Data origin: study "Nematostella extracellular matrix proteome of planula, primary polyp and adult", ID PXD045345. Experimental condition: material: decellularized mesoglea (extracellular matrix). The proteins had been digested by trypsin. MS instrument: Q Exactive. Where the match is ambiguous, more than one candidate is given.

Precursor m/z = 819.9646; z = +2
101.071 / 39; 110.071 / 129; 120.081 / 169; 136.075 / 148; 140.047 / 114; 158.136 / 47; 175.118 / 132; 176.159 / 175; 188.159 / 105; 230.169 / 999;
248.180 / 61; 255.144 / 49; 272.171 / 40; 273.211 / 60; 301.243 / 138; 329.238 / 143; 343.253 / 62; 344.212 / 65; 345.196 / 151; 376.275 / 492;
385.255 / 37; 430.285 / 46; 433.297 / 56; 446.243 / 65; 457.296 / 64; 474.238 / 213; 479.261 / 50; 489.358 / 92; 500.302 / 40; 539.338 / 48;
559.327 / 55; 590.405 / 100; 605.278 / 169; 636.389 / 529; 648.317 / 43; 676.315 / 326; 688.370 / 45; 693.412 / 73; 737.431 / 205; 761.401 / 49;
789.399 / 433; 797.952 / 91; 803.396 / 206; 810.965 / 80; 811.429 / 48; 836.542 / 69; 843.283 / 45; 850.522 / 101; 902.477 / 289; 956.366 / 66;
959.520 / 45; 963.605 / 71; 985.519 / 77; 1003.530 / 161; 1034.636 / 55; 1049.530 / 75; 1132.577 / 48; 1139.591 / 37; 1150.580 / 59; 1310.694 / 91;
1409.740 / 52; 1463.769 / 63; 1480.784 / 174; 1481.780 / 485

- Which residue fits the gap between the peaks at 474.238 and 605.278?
  Between the peaks lies a gap of 131.040, matching methionine (M), for which the residue mass is 131.040.

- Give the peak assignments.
  - 136.075: immonium Y
- 230.169: cleaved tag
- 345.196: b1
- 376.275: y1
- 446.243: a2
- 474.238: b2
- 539.338: y2
- 605.278: b3
- 636.389: y3
- 648.317: a4
- 676.315: b4
- 737.431: y4
- 761.401: a5
- 789.399: b5
- 850.522: y5
- 902.477: b6
- 963.605: y6
- 985.519: b7-H2O
- 1003.530: b7
- 1034.636: y7

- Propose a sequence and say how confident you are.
  (+229.16)-DEMALITPYK(+229.16) (prob. 99%)